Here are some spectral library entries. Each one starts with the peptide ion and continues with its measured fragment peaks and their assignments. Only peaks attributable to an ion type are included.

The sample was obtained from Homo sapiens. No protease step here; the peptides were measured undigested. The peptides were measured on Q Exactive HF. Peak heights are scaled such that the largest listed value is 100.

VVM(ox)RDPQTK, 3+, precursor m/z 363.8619
990.50:87 "y(8)",926.50:100 "y(8)-CH4SO",891.43:47 "y(7)",873.42:3 "y(7)-H2O",827.43:49 "y(7)-CH4SO",588.30:2 "y(5)"
518.24:39 "internal VM(ox)RD",486.75:5 "y(8)-H2O 2+",473.27:81 "y(4)",419.17:29 "internal M(ox)RD",359.19:2 "y(3)-NH3",327.16:4 "internal PQT"
309.16:2 "b(5) 2+",248.16:24 "y(2)",230.15:4 "y(2)-H2O",199.14:8 "b(2)",171.15:42 "a(2)",147.11:17 "y(1)"
130.09:10 "y(1)-NH3",129.10:35 "y(1)-H2O",84.08:30 "imm(K-NH3)",84.04:5 "imm(Q-NH3)"
Est. probability: 99%

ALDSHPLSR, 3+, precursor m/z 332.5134
924.49:12 "y(8)",811.40:26 "y(7)",696.38:11 "y(6)",609.35:23 "y(5)",472.29:100 "y(4)",455.26:3 "y(4)-NH3"
454.28:1 "y(4)-H2O",397.20:2 "y(7)-H2O 2+",375.23:4 "y(3)",340.12:8 "internal DSH",322.11:10 "internal DSH-H2O",262.15:3 "y(2)"
236.65:5 "y(4) 2+",225.10:9 "internal SH",197.10:3 "internal SH-CO",185.13:4 "b(2)",175.12:4 "y(1)",157.13:32 "a(2)"
110.07:32 "imm(H)",86.10:50 "imm(L/I)",70.07:6 "imm(P)"
Est. probability: 99%

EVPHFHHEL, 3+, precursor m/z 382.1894
916.44:100 "y(7)",819.39:92 "y(6)",785.35:46 "internal PHFHHE",729.34:3 "b(6)-H2O",682.33:24 "y(5)",656.30:32 "internal PHFHH"
551.23:10 "internal FHHE",535.26:11 "y(4)",519.25:5 "internal PHFH",517.25:3 "y(4)-H2O",449.72:10 "y(7)-H2O 2+",433.71:3 "b(7)-H2O 2+"
422.19:14 "internal HFH",401.19:11 "y(6)-H2O 2+",398.20:32 "y(3)",339.18:3 "y(8) 3+",261.14:2 "y(2)",229.12:3 "b(2)"
211.11:7 "b(2)-H2O",201.12:33 "a(2)",132.10:8 "y(1)",120.08:7 "imm(F)",110.07:55 "imm(H)",102.06:14 "a(1)"
86.10:32 "imm(L/I)",84.04:17 "imm(E-H2O)"
Est. probability: 99%

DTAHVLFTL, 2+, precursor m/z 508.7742
867.43:7 "b(8)-H2O",784.40:31 "b(7)",756.40:14 "a(7)",637.33:100 "b(6)",609.33:5 "a(6)",524.25:89 "b(5)"
497.29:3 "internal HVLF",496.25:18 "a(5)",475.29:3 "y(4)-H2O",425.18:67 "b(4)",409.22:3 "internal TAHV",397.18:10 "a(4)"
362.21:9 "y(3)-H2O",356.21:4 "y(6)-H2O 2+",308.17:4 "internal AHV",249.12:7 "internal FT",237.13:7 "internal HV",233.15:56 "y(2)"
221.13:8 "internal FT-CO",217.08:4 "b(2)",215.14:8 "y(2)-H2O",189.09:5 "a(2)",132.10:75 "y(1)",120.08:39 "imm(F)"
110.07:16 "imm(H)",86.10:78 "imm(L/I)",74.06:56 "imm(T)",72.08:3 "imm(V)"
Est. probability: 99%